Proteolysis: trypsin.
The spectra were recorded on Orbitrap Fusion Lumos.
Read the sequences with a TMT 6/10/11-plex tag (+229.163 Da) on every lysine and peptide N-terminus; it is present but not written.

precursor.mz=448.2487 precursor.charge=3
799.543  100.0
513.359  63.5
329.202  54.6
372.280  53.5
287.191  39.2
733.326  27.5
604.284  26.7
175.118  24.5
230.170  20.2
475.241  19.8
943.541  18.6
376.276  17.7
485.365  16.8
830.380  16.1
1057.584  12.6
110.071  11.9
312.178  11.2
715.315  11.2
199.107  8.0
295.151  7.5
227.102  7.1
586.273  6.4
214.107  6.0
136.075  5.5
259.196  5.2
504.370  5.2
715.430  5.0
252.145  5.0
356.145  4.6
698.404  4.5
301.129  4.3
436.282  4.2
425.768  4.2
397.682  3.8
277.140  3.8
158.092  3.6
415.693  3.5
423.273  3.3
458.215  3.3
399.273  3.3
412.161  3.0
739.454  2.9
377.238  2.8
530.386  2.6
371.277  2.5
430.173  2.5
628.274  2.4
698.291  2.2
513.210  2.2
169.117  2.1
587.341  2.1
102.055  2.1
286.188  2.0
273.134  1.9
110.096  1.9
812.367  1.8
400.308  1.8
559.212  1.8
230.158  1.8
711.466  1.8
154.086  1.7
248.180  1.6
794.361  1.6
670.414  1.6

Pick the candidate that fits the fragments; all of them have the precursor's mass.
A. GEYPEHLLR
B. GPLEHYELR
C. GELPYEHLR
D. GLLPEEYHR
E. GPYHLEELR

(D)
Matched b and y ions: 2 for A, 2 for B, 2 for C, 10 for D and 2 for E.

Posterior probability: 99%
Peak identities: Imm-E at 102.055, Imm-H at 110.071, Imm-Y at 136.075, y1-NH3 at 158.092, y1 at 175.118, internal PE-CO at 199.107, internal PE at 227.102, cleaved tag at 230.170, a1 at 259.196, internal YH-CO at 273.134, b1 at 287.191, y2-NH3 at 295.151, internal YH at 301.129, y2 at 312.178, internal PEE at 356.145, a2 at 372.280, internal EYH-H2O at 412.161, y6^2+ at 415.693, internal EYH at 430.173, y3-NH3 at 458.215, y3 at 475.241, a3 at 485.365, b3 at 513.359, internal EEYH at 559.212, y4-H2O at 586.273, y4 at 604.284, y5-H2O at 715.315, y5 at 733.326, b5 at 739.454, y6-H2O at 812.367, y6 at 830.380